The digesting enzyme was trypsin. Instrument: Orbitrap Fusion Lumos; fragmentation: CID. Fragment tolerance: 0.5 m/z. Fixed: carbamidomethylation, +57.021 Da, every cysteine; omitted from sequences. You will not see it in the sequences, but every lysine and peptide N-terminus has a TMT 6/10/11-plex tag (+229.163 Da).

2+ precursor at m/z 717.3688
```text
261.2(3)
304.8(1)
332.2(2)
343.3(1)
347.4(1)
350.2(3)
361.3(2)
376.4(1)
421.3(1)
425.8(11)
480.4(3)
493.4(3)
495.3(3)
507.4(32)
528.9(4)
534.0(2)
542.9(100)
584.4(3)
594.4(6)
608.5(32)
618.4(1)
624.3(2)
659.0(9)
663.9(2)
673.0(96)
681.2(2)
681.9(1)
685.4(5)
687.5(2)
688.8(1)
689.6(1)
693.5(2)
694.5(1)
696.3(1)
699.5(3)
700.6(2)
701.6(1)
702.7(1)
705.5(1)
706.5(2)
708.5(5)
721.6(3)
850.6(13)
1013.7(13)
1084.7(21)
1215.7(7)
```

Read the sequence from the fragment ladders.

Since the precursor at m/z 717.3688 has charge 2+, its neutral mass is 1432.723 Da.

y series, C-terminal residue first, counted from water plus a proton (19.018):
y? 350.2: +331.2 = a gap (residues unknown)
y? 421.3: +71.1 = A
y? 584.4: +163.1 = Y
Step from the last y ion to MH+: 849.3 = a gap (residues unknown)

We read the b series from the N-terminus, starting from a proton (1.007):
b2 480.4: +479.4 = a gap, perhaps H + L/I, or S + Y, after taking off the terminal +229.16
b3 608.5: +128.1 = Q
b4 721.6: +113.1 = L/I
b5 850.6: +129.0 = E
b6 1013.7: +163.1 = Y
b7 1084.7: +71.0 = A
b8 1215.7: +131.0 = M
Interval from the last b ion to the full peptide (MH+ less H2O): 200.0 = a gap, perhaps A + E, or L/I + S, or T + V

Partial sequence: (479.4 Da)QLEYAM(200.0 Da). L is written for L/I.

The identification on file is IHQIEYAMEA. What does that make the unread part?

479.4: (tmt)-IH, 479.306 by calculation
200.0: EA, 200.080 by calculation
Peptide mass: 1432.722 Da (calculated).

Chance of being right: 99%
Assigned peaks: b7++ = 542.9, b9++ = 673.0, b3 = 608.5, b6++ = 507.4, b7 = 1084.7, b5 = 850.6, b6 = 1013.7, b5++ = 425.8, b8 = 1215.7, precursor-H2O++ = 708.5, y3 = 350.2, y5 = 584.4, b4 = 721.6, b2 = 480.4, y4 = 421.3